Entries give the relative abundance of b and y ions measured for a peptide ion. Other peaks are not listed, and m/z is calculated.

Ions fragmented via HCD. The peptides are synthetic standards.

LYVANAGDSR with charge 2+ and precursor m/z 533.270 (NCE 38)
175.119 93 y1
262.151 999 y2
277.155 663 b2
310.143 4 y6²⁺
376.223 68 b3
377.178 26 y3
434.199 131 y4
447.260 7 b4
505.237 154 y5
619.279 351 y6
632.340 4 b6
690.317 880 y7
789.385 835 y8
952.448 128 y9

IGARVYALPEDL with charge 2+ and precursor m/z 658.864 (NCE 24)
132.102 14 y1
171.113 2 b2
247.129 98 y2
366.214 5 b7²⁺
376.171 9 y3
398.251 5 b4
422.756 16 b8²⁺
471.282 34 b9²⁺
473.224 750 y4
497.319 11 b5
535.803 25 b10²⁺
586.308 55 y5
593.317 77 b11²⁺
657.345 6 y6
660.383 39 b6
731.420 102 b7
820.409 3 y7
844.504 999 b8
919.477 1 y8
941.557 1 b9
1070.599 97 b10
1075.578 2 y9
1146.615 2 y10
1185.626 37 b11
1203.637 5 y11

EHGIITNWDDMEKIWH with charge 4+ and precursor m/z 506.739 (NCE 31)
156.077 999 y1
219.111 15 b4²⁺
267.109 214 b2
292.171 21 y4²⁺
324.130 358 b3
326.177 36 b6²⁺
342.156 250 y2
422.213 110 y6²⁺
437.214 576 b4
455.240 133 y3
479.726 132 y7²⁺
537.240 372 y8²⁺
550.298 314 b5
583.335 116 y4
630.279 305 y9²⁺
651.346 63 b6
687.301 162 y10²⁺
712.378 100 y5
737.825 64 y11²⁺
765.389 50 b7
843.418 43 y6
958.445 46 y7
1073.472 74 y8

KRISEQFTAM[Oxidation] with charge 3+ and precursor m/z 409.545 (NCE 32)
166.053 999 y1
237.090 138 y2
285.203 43 b2
307.685 79 b5²⁺
371.714 150 b6²⁺
398.287 18 b3
445.248 67 b7²⁺
485.319 32 b4
495.772 36 b8²⁺
614.362 222 b5
742.421 319 b6
889.489 66 b7

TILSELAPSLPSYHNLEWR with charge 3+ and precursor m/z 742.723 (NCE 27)
175.119 20 y1
215.139 438 b2
302.166 7 y4²⁺
328.223 97 b3
361.198 73 y2
415.255 41 b4
427.717 4 y6²⁺
490.241 17 y3
544.298 45 b5
552.765 2 y8²⁺
601.291 199 y9²⁺
603.325 14 y4
657.382 27 b6
657.833 59 y10²⁺
701.349 32 y11²⁺
717.368 31 y5
728.419 20 b7
749.875 999 y12²⁺
785.394 370 y13²⁺
841.936 149 y14²⁺
854.427 44 y6
906.457 75 y15²⁺
949.973 217 y16²⁺
1006.515 219 y17²⁺
1017.490 16 y7
1104.522 17 y8
1201.575 285 y9
1314.659 11 y10
1401.691 12 y11
1498.744 111 y12
1569.781 10 y13

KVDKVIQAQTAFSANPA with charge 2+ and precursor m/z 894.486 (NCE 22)
187.108 426 y2
228.171 8 b2
301.151 147 y3
343.198 31 b3
372.188 20 y4
459.220 50 y5
471.293 21 b4
570.361 47 b5
591.846 10 b11²⁺
606.288 63 y6
665.380 36 b12²⁺
677.325 31 y7
683.445 86 b6
708.896 34 b13²⁺
744.414 80 b14²⁺
778.373 30 y8
801.436 999 b15²⁺
811.504 82 b7
830.439 11 y16²⁺
849.962 77 b16²⁺
882.541 64 b8
906.432 31 y9
977.469 35 y10
1010.599 54 b9
1105.527 30 y11
1111.647 28 b10
1182.684 60 b11
1218.611 12 y12
1329.753 55 b12
1416.785 20 b13
1445.775 10 y14
1487.822 66 b14
1601.865 117 b15

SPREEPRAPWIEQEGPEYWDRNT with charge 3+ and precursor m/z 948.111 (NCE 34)
185.092 122 b2
390.210 963 y3
426.720 507 b7²⁺
505.237 185 y4
599.278 999 b5
603.804 144 b10²⁺
691.316 158 y5
724.868 444 b12²⁺
788.897 155 b13²⁺
853.418 531 b14²⁺
854.379 507 y6
881.929 231 b15²⁺
994.977 791 b17²⁺
1076.508 290 b18²⁺
1080.474 353 y8
1122.527 764 y18²⁺
1137.496 748 y9
1227.062 575 b20²⁺
1266.539 246 y10
1394.597 246 y11

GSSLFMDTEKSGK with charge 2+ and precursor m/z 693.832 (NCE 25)
145.061 9 b2
147.113 53 y1
204.134 93 y2
232.093 81 b3
291.166 183 y3
345.177 197 b4
419.261 130 y4
448.213 29 y8²⁺
492.245 154 b5
521.747 231 y9²⁺
548.304 68 y5
578.289 285 y10²⁺
621.805 409 y11²⁺
623.286 60 b6
649.352 281 y6
665.321 115 y12²⁺
738.313 64 b7
764.378 473 y7
839.360 38 b8
895.419 958 y8
968.403 47 b9
1042.487 999 y9
1096.498 31 b10
1155.571 83 y10
1183.530 55 b11
1240.551 51 b12
1242.604 34 y11

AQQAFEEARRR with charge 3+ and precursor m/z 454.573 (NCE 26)
175.119 57 y1
200.103 186 b2
279.683 32 y4²⁺
328.162 38 b3
482.260 123 y7²⁺
517.778 366 y8²⁺
581.807 999 y9²⁺